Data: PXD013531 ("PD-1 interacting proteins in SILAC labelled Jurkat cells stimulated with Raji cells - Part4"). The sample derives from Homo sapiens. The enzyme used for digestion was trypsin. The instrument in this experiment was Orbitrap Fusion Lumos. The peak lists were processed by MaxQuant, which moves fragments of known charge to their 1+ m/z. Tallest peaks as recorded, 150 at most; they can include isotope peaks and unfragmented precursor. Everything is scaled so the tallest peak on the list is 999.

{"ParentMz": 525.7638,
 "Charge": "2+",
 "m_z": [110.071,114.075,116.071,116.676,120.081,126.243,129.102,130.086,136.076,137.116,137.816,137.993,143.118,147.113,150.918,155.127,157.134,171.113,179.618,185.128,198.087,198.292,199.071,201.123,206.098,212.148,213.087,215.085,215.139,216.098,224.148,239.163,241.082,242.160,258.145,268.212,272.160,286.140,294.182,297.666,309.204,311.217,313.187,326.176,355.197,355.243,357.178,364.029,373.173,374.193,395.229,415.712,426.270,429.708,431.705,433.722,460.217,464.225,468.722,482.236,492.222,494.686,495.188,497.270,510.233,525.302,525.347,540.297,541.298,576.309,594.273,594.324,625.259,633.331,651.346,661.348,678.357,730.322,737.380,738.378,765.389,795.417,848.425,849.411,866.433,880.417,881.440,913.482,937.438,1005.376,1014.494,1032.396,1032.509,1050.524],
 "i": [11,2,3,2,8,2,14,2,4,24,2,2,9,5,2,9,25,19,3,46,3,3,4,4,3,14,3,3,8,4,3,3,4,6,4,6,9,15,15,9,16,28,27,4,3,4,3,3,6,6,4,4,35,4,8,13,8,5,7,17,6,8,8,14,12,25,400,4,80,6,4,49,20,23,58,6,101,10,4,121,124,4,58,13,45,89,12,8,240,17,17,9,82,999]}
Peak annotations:
mz,ion
185.128,y1 +R[Label:13C(6)15N(4)]
313.187,y2 +Q
426.270,y3 +L
541.298,y4 +D
678.357,y5 +H
765.389,y6 +S
880.417,y7 +D
937.438,y8 +G
171.113,b2 +LG
286.140,b3 +D
373.173,b4 +S
510.233,b5 +H
625.259,b6 +D
374.193,y6-H2O²⁺
431.705,y7-H2O²⁺
460.217,y8-H2O²⁺
492.222,b5-H2O
143.118,a2
258.145,a3
482.236,a5
1050.524,precursor
357.178,int(DLQ)
110.071,immonium H
Putative peptide: LGDSHDLQR[Label:13C(6)15N(4)]
How sure: 0.99
Close rivals: n/a
Elemental formula: C36[13C]6H69N11[15N]4O16 | Error: +0.1 ppm | Matched intensity: 59% | Protein's organism: Homo sapiens